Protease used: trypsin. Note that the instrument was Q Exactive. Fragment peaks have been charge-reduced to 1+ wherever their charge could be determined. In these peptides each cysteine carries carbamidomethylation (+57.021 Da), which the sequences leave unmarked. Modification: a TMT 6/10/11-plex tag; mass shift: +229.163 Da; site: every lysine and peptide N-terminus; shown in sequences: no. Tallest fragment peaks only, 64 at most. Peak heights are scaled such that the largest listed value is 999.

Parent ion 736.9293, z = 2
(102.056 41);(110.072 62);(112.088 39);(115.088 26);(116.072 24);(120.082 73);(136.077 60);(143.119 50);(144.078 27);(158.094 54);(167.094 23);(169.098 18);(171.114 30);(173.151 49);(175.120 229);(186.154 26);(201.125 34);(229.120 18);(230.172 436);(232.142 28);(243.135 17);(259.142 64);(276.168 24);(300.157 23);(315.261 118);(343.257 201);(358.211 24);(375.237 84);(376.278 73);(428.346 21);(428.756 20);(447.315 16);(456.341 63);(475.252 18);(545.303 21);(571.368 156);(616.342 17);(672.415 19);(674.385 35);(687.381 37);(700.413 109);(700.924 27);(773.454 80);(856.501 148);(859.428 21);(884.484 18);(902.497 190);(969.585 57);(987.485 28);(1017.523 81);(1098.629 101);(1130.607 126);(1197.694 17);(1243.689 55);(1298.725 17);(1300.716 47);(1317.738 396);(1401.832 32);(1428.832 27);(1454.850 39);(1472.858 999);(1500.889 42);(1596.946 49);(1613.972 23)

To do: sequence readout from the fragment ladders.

The precursor's neutral mass is 1471.844 Da, given m/z 736.9293 and charge 2+.

The y-ion series, read from the C-terminus, with a start of 19.018 (water plus a proton):
y1 175.120: +156.102 = R
y2 276.168: +101.048 = T
y3 375.237: +99.069 = V
y 674.385: +299.148 = a gap consistent with L/I + W
y 773.454: +99.069 = V
y 902.497: +129.043 = E
y 1017.523: +115.026 = D
y 1130.607: +113.084 = L/I
From the final y ion to the whole peptide (MH+): 342.24 = L/I with the terminal +229.16

In the b series, reading runs from the N-terminus and begins at a proton (1.007):
b1 343.257: +342.250 = L/I with the terminal +229.16
b2 456.341: +113.084 = L/I
b3 571.368: +115.027 = D
b4 700.413: +129.045 = E
b 856.501: +156.088 = a gap consistent with R, or G + V
b 969.585: +113.084 = L/I
b 1098.629: +129.044 = E
b 1197.694: +99.065 = V
The whole peptide (MH+ - H2O) lies 257.15 above the last b ion, matching a gap consistent with R + T

From b 856.501, y 674.385 and the neutral mass: 57.03 = G

The matching sequence is LIDEVGLEVTR, which has a calculated mass of 1471.845 Da. The steps do not tell L from I, so the letters chosen there are not shown by the ladders.

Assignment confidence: high, 99%
Peak annotations:
- y1 +R, 175.120
- y2 +T, 276.168
- y3 +V, 375.237
- y6 +GLE, 674.385
- y7 +V, 773.454
- y8 +E, 902.497
- y9 +D, 1017.523
- y10 +I, 1130.607
- b1 +L, 343.257
- b2 +I, 456.341
- b3 +D, 571.368
- b4 +E, 700.413
- b6 +VG, 856.501
- b7 +L, 969.585
- b8 +E, 1098.629
- b9 +V, 1197.694
- y1-17, 158.094
- y2-17, 259.142
- y3-17, 358.211
- y8-18, 884.484
- a1, 315.261
- a2, 428.346
- a4, 672.415
- parent, 1472.858
- internal GLE, 300.157
- E immonium, 102.056
- R-17 immonium, 112.088
- tag ion, 230.172